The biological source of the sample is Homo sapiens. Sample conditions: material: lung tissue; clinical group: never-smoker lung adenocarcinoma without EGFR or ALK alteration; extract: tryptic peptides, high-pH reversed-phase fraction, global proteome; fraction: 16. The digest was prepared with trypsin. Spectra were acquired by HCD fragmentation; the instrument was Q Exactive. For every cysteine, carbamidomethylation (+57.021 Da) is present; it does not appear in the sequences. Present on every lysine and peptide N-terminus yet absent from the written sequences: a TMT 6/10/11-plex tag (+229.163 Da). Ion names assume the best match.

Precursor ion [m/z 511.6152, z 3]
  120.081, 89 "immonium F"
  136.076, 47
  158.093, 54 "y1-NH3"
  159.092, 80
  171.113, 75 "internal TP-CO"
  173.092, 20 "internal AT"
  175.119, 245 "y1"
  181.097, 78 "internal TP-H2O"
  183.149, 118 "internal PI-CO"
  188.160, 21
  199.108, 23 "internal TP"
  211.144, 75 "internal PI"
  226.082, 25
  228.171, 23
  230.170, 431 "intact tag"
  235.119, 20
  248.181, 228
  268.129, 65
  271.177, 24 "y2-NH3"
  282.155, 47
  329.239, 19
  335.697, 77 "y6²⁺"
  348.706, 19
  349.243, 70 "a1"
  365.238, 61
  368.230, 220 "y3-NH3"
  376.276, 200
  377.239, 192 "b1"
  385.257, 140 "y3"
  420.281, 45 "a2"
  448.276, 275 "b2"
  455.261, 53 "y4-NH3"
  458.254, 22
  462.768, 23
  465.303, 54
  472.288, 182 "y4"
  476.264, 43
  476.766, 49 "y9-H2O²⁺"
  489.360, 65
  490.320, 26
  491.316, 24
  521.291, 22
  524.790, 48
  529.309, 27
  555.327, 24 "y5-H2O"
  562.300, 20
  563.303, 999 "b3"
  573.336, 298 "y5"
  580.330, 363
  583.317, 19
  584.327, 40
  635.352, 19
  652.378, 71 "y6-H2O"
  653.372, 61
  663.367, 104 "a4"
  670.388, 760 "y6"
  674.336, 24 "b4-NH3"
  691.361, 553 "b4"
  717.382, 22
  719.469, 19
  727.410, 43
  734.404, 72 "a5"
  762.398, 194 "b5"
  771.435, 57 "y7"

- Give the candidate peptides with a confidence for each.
  FADQATPTSPIR, 99%

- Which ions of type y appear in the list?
  y1, y3, y4, y5, y6 and y7.

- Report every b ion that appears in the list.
  b1, b2, b3, b4 and b5.

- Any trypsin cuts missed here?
  Missed cleavages: none.

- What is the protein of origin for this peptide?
  Filamin-A (FLNA, P21333), residues 852 to 863.